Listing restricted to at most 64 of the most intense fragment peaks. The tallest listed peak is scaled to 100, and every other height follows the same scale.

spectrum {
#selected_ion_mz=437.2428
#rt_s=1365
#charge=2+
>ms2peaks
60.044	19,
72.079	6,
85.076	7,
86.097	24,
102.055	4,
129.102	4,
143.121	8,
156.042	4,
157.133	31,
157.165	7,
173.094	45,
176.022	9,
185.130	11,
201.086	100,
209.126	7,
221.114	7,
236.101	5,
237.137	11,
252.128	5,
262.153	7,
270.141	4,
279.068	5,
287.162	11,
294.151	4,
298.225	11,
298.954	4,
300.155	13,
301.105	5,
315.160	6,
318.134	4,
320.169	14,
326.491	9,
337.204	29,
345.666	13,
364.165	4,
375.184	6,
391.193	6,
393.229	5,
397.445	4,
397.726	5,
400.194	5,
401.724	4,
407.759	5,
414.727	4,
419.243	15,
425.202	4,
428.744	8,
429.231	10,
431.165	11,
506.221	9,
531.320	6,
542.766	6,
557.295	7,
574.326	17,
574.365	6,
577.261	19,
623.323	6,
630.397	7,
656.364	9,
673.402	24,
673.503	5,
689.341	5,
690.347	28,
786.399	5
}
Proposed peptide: AEVDLK[+43.0058]R
Match confidence: toss-up
Measured neutral mass: 872.471 Da
Fragment ions:
| m/z | ion |
|---|---|
| 574.326 | y4+ |
| 673.402 | y5+ |
| 337.204 | y5++ |
| 401.724 | y6++ |
| 201.086 | b2+ |
| 300.155 | b3+ |
| 557.295 | y4-NH3+ |
| 656.364 | y5-NH3+ |
| 173.094 | a2+ |
| 72.079 | imm V |
| 86.097 | imm L/I |
| 102.055 | imm E |

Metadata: Species: Morus alba. The enzyme used for digestion was trypsin. Acquisition details: instrument 6550 iFunnel Q-TOF LC/MS, fragmentation CID.